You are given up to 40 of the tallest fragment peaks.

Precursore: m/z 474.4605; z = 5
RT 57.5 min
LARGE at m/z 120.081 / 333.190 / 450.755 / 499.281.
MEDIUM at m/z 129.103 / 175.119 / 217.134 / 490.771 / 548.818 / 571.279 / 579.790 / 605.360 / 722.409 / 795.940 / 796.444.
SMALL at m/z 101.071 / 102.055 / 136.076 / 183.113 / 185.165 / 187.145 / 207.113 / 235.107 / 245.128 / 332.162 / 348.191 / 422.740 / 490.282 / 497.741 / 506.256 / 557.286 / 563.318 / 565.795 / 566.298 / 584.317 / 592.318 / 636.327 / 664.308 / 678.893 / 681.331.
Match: [-17.0265]-QVKNNNPFSFLVPPKESQRR [0.90]
Calculated monoisotopic mass: 2367.2448 Da
Intensity explained: 86%
Bond coverage: 9 of 19
Peak annotations: Q immonium 101.071, E immonium 102.055, F immonium 120.081, y1 175.119, a2 183.113, int. FS-CO 207.113, int. PF-CO 217.134, int. FS 235.107, int. PF 245.128, b6-H2O²⁺ 332.162, y8³⁺ 333.190, int. SFL 348.191, y7²⁺ 450.755, y8-H2O²⁺ 490.282, y8-NH3²⁺ 490.771, b9-H2O²⁺ 497.741, y8²⁺ 499.281, y9²⁺ 548.818, y14³⁺ 563.318, b10-H2O²⁺ 571.279, int. PFSFL 592.318, y10²⁺ 605.360, b6-NH3 664.308, y11²⁺ 678.893, b6 681.331, y12²⁺ 722.409, y13²⁺ 795.940, y13²⁺ iso1 796.444

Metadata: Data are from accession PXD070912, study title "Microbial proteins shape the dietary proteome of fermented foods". Metaproteomic survey of 17 fermented foods, each analysed in triplicate, to measure how much microbial protein contributes to the food proteome. This subset holds three tempeh runs. Conditions of this sample: material: tempeh; extract: SDS lysate, S-Trap tryptic peptides. The peptides result from digestion with trypsin. Instrument: Orbitrap Exploris 480 (fragmentation by HCD).